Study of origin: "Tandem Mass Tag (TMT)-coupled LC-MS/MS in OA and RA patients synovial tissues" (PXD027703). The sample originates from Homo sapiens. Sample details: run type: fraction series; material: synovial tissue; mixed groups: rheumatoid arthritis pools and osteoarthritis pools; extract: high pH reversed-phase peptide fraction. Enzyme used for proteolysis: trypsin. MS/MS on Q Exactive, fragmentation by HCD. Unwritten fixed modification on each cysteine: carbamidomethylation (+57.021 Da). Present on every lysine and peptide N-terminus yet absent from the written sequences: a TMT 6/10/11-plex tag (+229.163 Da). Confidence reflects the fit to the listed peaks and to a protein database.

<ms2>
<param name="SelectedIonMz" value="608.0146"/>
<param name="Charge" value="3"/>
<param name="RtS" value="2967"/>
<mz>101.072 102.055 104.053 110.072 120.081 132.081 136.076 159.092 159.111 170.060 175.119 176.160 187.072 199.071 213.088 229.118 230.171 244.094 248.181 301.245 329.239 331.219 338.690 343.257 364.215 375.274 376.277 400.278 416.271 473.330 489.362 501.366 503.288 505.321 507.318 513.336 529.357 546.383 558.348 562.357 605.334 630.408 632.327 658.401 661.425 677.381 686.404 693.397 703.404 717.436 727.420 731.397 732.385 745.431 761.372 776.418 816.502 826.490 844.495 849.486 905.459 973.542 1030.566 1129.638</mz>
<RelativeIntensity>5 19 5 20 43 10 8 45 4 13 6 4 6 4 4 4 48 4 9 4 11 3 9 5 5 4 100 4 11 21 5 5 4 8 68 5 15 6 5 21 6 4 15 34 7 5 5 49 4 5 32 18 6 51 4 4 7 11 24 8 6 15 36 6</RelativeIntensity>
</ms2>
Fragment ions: 102.055 immonium E, 104.053 immonium M, 159.092 immonium W, 187.072 int. EG, 229.118 int. VE, 230.171 whole tag, 301.245 a1, 329.239 b1, 338.690 y3-NH3(2+), 376.277 y1, 416.271 b2, 501.366 a3, 507.318 y2, 529.357 b3, 630.408 a4, 658.401 b4, 693.397 y3, 717.436 a5, 727.420 b5-H2O, 745.431 b5, 816.502 a6, 826.490 b6-H2O, 844.495 b6, 849.486 y5, 973.542 b7, 1030.566 b8, 1129.638 b9
Top hit: VSLESVEGVWMK
ID confidence: firm, 99%
Other candidates: none in contention
Mods: only the fixed ones; Precursor mass error: +5.9 ppm; Cleavages seen: 11 of 11; Protein match: Titin (TTN, Q8WZ42); Organism: Homo sapiens